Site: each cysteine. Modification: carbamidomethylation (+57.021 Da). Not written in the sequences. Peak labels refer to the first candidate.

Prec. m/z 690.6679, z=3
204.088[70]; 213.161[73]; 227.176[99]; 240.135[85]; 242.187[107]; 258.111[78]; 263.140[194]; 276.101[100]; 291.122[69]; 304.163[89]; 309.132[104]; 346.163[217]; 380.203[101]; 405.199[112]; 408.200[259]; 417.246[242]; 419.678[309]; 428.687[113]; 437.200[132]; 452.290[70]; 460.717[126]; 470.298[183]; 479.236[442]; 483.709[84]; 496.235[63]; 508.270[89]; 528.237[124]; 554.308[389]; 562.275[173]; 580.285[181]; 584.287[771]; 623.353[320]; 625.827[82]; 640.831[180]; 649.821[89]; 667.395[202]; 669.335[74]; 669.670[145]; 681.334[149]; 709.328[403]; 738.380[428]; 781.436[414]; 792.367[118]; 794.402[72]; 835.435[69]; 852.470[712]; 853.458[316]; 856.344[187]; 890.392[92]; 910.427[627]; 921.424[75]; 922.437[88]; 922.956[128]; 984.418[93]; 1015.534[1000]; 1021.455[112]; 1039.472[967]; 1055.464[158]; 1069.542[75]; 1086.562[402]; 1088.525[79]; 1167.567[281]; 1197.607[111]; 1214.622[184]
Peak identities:
- 1015.534: y8
- 852.470: y7
- 479.236: b5
- 781.436: y6
- 709.328: b7
- 1086.562: y9
- 554.308: y4
- 419.678: b8-H2O++
- 408.200: b4
- 417.246: y3
- 346.163: b7-H2O++
- 667.395: y5
- 1214.622: y10
- 580.285: b6
- 562.275: b6-H2O
- 1055.464: b10
- 681.334: y11++
- 669.670: p-CH4SO+++ 13C
- 528.237: b10++
- 792.367: b8-CH4SO
- 428.687: b8++
- 1197.607: y10-NH3
- 309.132: b3
- 380.203: a4
- 276.101: int(M[Oxidation]Q)
- 984.418: b9
- 508.270: y8++
- 304.163: y2
- 483.709: b9-H2O++
- 1069.542: y9-NH3
- 669.335: p-CH4SO+++
- 835.435: y7-NH3
- 291.122: b3-H2O
Possible identities:
* HGNVATEM[Oxidation]QAYANLHLER - almost certain
Modified residues: oxidation on M8; Mass error: +3.4 ppm; Share of listed intensity explained: 54%; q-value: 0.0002

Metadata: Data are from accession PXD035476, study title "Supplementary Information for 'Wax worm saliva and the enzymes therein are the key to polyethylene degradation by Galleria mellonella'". Sample origin: Galleria mellonella. Experimental condition: material: saliva; time: larva; medium: beeswax. Proteins were digested with trypsin. Spectra from Q Exactive HF.